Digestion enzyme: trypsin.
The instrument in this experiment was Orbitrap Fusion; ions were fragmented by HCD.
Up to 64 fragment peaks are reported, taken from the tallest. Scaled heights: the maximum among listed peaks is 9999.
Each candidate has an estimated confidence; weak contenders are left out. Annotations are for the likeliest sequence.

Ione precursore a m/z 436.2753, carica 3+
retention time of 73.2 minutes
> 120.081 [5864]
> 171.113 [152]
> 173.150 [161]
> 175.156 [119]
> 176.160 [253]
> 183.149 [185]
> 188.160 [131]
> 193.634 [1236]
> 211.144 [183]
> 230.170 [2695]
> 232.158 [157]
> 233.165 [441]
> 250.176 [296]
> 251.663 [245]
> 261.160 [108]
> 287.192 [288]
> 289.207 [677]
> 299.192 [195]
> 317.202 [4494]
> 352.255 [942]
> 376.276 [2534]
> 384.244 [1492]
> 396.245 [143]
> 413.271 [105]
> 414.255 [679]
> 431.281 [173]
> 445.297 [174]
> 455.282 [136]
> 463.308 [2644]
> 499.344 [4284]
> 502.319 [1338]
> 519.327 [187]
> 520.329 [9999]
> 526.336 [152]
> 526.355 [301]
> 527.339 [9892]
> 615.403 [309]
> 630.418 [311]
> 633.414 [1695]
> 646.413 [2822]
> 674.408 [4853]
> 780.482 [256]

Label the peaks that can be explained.
y1: 376.276
y2: 463.308
y2(2+): 232.158
y3: 520.329
y4: 633.414
y5: 780.482
b1: 317.202
b2: 414.255
b3: 527.339
b4: 674.408
y2-H2O: 445.297
y3-H2O: 502.319
y3-H2O(2+): 251.663
y4-H2O: 615.403
b2-H2O: 396.245
a1: 289.207
a3: 499.344
a4: 646.413
internal-LG: 171.113
internal-PI-CO: 183.149
internal-PI: 211.144
internal-IF-CO: 233.165
internal-IF: 261.160
imm. F: 120.081
intact tag: 230.170

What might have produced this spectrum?
[TMT6plex]-SPIFLGSK[TMT6plex] (near certain, 99%)

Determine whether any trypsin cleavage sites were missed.
None present.